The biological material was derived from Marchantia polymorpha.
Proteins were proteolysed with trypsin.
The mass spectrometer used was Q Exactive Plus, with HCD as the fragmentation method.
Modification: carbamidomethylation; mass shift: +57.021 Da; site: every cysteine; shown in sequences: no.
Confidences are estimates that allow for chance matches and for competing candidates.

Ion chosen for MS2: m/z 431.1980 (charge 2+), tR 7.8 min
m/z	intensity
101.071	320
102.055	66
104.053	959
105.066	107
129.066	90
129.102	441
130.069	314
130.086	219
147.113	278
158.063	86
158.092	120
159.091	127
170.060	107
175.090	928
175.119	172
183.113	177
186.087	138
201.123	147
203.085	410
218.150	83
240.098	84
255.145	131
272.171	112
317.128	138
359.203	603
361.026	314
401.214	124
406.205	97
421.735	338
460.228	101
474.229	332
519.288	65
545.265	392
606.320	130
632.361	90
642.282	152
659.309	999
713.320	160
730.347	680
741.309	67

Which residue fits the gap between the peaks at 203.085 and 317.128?
With a residue mass of 114.043, asparagine (N) matches the gap of 114.043.

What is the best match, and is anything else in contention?
  MANADSPR: high, 99%

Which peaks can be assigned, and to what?
659.31 y6, 104.05 immonium M, 175.09 a2, 730.35 y7, 359.20 y3, 203.09 b2, 545.27 y5, 474.23 y4, 175.12 y1, 713.32 y7-NH3, 642.28 y6-NH3, 186.09 internal AN, 317.13 b3, 255.15 y2-NH3, 158.09 y1-NH3, 272.17 y2

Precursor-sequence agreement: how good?
theoretical_mz=431.1978; error=+0.5 ppm.

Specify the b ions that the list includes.
b2 and b3.